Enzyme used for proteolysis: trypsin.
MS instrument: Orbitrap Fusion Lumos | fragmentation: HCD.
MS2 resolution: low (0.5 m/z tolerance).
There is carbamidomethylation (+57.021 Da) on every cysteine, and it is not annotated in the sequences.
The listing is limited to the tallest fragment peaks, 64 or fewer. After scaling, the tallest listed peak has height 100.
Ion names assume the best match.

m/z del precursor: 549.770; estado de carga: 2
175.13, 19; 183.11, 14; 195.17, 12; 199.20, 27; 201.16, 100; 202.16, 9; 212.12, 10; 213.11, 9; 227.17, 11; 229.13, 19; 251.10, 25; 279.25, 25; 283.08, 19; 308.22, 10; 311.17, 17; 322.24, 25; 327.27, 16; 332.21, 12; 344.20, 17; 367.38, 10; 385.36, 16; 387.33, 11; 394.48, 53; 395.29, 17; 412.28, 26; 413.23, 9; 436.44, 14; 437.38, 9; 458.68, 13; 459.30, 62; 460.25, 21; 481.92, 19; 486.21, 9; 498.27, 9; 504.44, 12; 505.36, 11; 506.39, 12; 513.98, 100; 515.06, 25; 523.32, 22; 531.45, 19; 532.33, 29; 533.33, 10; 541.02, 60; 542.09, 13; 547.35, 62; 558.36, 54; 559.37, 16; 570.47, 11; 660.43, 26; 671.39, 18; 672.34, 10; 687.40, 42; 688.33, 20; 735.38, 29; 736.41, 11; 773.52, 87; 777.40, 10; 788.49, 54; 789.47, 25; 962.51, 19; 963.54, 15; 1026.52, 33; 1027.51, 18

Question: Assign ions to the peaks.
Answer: 175.13 (y1), 183.11 (b2), 212.12 (a3), 283.08 (a4), 311.17 (b4), 322.24 (y2), 344.20 (y5++), 412.28 (b5), 413.23 (b5 isotope), 459.30 (y3), 460.25 (y3 isotope), 523.32 (b6-H2O), 541.02 (prec-H2O++), 558.36 (y4), 559.37 (y4 isotope), 687.40 (y5), 688.33 (y5 isotope), 777.40 (b8), 788.49 (y6), 789.47 (y6 isotope)

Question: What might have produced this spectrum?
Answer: (-17.03)-QAGATEVHFR
How sure: 0.99

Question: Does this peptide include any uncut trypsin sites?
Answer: Count: 0.

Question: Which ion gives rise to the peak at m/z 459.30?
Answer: What appears at m/z 459.30 is y3, namely the last 3 residues (HFR), charge 1+.

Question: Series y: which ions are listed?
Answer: y1, y2, y3, y4, y5 and y6.